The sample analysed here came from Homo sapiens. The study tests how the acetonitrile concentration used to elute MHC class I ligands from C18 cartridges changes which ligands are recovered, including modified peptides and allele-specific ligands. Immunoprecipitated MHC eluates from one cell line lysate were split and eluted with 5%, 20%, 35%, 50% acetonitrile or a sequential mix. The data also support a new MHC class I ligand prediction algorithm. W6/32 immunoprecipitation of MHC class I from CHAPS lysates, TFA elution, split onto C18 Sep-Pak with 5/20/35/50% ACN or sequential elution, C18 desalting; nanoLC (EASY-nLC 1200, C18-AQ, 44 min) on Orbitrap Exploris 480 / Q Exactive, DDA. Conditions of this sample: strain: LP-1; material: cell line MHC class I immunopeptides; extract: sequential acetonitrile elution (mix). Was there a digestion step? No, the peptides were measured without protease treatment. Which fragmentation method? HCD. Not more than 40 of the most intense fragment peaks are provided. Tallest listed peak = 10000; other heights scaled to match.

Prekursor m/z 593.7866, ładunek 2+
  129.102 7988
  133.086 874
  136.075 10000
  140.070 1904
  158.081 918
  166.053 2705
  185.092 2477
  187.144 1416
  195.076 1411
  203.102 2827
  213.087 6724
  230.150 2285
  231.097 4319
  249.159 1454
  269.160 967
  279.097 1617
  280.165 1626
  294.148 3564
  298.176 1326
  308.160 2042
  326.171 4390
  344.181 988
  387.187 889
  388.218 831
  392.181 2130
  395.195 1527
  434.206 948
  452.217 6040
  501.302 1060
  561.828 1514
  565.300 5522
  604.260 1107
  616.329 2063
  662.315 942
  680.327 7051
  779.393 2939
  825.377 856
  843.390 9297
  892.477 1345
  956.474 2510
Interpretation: ETIYDLGTKM[Oxidation] - confident
PTMs: oxidation on M10
Chemical formula: C51H83N11O19S
Intensity explained: 77%
From protein: RuvB-like 2 (RUVBL2, Q9Y230)
Protein's organism: Homo sapiens
Measured neutral mass: 1185.559 Da
Stretches of unproven order: E1-T2
Ion assignments:
  129.102 7988 [n/a]
  133.086 874 [n/a]
  136.075 10000 [immonium Y]
  140.070 1904 [n/a]
  158.081 918 [n/a]
  166.053 2705 [y1+]
  185.092 2477 [n/a]
  187.144 1416 [n/a]
  195.076 1411 [n/a]
  203.102 2827 [a2+]
  213.087 6724 [b2-H2O+]
  230.150 2285 [y2-CH4SO+]
  231.097 4319 [b2+]
  249.159 1454 [n/a]
  269.160 967 [n/a]
  279.097 1617 [internal YD]
  280.165 1626 [n/a]
  294.148 3564 [y2+]
  298.176 1326 [n/a]
  308.160 2042 [n/a]
  326.171 4390 [b3-H2O+]
  344.181 988 [b3+]
  387.187 889 [internal DLGT]
  388.218 831 [y4-CH4SO+]
  392.181 2130 [internal IYD]
  395.195 1527 [y3+]
  434.206 948 [y4-H2O+]
  452.217 6040 [y4+]
  501.302 1060 [y5-CH4SO+]
  561.828 1514 [n/a]
  565.300 5522 [y5+]
  604.260 1107 [b5-H2O+]
  616.329 2063 [y6-CH4SO+]
  662.315 942 [y6-H2O+]
  680.327 7051 [y6+]
  779.393 2939 [y7-CH4SO+]
  825.377 856 [y7-H2O+]
  843.390 9297 [y7+]
  892.477 1345 [y8-CH4SO+]
  956.474 2510 [y8+]